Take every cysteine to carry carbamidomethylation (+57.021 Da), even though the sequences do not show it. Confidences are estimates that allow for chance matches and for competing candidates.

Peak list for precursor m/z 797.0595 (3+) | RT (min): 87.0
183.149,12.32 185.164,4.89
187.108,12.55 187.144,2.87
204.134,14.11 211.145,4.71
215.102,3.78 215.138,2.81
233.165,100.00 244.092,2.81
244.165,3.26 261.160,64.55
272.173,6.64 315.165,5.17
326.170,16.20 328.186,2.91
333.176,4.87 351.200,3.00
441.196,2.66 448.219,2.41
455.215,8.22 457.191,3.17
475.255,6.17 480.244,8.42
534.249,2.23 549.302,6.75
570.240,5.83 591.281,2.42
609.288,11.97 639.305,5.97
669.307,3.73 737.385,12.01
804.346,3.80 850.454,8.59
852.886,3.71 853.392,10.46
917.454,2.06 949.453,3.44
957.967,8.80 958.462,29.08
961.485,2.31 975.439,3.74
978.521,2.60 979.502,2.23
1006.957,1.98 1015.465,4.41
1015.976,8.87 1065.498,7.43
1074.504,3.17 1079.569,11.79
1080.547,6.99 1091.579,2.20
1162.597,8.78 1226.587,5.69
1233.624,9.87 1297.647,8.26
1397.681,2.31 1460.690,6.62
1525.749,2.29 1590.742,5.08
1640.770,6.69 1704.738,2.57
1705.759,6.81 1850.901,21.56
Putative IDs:
  FLVDPIDEYAM[Oxidation]TQLKEFEGK	confident
Modified residues: oxidation on M11 | Error: +0.3 ppm | Share of listed intensity explained: 70% | Protein: Histidine kinase/HSP90-like ATPase domain-containing protein (SMACR_04445, A0A8S8ZWW4) | Measured neutral mass: 2388.157 Da | Cleavage: one end was not made by the enzyme
Identified fragments:
183.149,12.32[int(PI-28)] 185.164,4.89[unassigned]
187.108,12.55[y2-17] 187.144,2.87[unassigned]
204.134,14.11[y2] 211.145,4.71[int(PI)]
215.102,3.78[int(VD)] 215.138,2.81[unassigned]
233.165,100.00[a2] 244.092,2.81[unassigned]
244.165,3.26[unassigned] 261.160,64.55[b2]
272.173,6.64[unassigned] 315.165,5.17[y3-18]
326.170,16.20[int(DPI)] 328.186,2.91[int(LVD)]
333.176,4.87[y3] 351.200,3.00[unassigned]
441.196,2.66[int(DPID)] 448.219,2.41[unassigned]
455.215,8.22[int(PIDE)] 457.191,3.17[unassigned]
475.255,6.17[b4] 480.244,8.42[y4]
534.249,2.23[unassigned] 549.302,6.75[unassigned]
570.240,5.83[unassigned] 591.281,2.42[y5-18]
609.288,11.97[y5] 639.305,5.97[unassigned]
669.307,3.73[unassigned] 737.385,12.01[y6]
804.346,3.80[unassigned] 850.454,8.59[y7]
852.886,3.71[y14^2] 853.392,10.46[unassigned]
917.454,2.06[unassigned] 949.453,3.44[y16-17^2]
957.967,8.80[y16^2] 958.462,29.08[unassigned]
961.485,2.31[y8-17] 975.439,3.74[unassigned]
978.521,2.60[y8] 979.502,2.23[unassigned]
1006.957,1.98[y17-17^2] 1015.465,4.41[y17^2]
1015.976,8.87[unassigned] 1065.498,7.43[unassigned]
1074.504,3.17[b9-18] 1079.569,11.79[y9]
1080.547,6.99[unassigned] 1091.579,2.20[unassigned]
1162.597,8.78[unassigned] 1226.587,5.69[y10]
1233.624,9.87[unassigned] 1297.647,8.26[y11]
1397.681,2.31[unassigned] 1460.690,6.62[y12]
1525.749,2.29[y13-64] 1590.742,5.08[unassigned]
1640.770,6.69[y14-64] 1704.738,2.57[unassigned]
1705.759,6.81[unassigned] 1850.901,21.56[y16-64]

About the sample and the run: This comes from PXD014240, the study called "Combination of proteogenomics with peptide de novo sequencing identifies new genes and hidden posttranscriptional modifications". In terms of species, the sample is from Sordaria macrospora. Peptides were produced with trypsin as the protease.